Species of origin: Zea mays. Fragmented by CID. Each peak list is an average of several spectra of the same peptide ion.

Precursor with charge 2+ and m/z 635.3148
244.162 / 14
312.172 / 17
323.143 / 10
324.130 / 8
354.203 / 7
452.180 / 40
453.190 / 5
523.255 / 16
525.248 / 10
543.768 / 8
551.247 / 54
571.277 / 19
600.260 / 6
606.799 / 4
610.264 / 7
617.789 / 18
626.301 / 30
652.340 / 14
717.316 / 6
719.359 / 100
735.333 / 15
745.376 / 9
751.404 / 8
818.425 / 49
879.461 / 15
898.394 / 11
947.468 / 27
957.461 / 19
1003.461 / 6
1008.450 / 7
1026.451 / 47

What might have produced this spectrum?
GAGHEVPSYQPK
How sure: near certain, 99%

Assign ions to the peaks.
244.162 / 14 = y2
312.172 / 17 = unknown
323.143 / 10 = b4
324.130 / 8 = int GHE
354.203 / 7 = y3-H2O
452.180 / 40 = b5
453.190 / 5 = b5 13C
523.255 / 16 = a6
525.248 / 10 = unknown
543.768 / 8 = unknown
551.247 / 54 = b6
571.277 / 19 = y10++
600.260 / 6 = unknown
606.799 / 4 = y11++
610.264 / 7 = unknown
617.789 / 18 = unknown
626.301 / 30 = prec-H2O++
652.340 / 14 = unknown
717.316 / 6 = b8-H2O
719.359 / 100 = y6
735.333 / 15 = b8
745.376 / 9 = unknown
751.404 / 8 = unknown
818.425 / 49 = y7
879.461 / 15 = unknown
898.394 / 11 = b9
947.468 / 27 = y8
957.461 / 19 = unknown
1003.461 / 6 = unknown
1008.450 / 7 = b10-H2O
1026.451 / 47 = b10

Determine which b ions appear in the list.
b4, b5, b6, b8, b9 and b10.

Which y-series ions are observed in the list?
y2, y6, y7, y8, y10 and y11.

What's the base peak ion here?
The peak at m/z 719.359 belongs to y6, i.e. the last 6 residues (PSYQPK), charge 1+.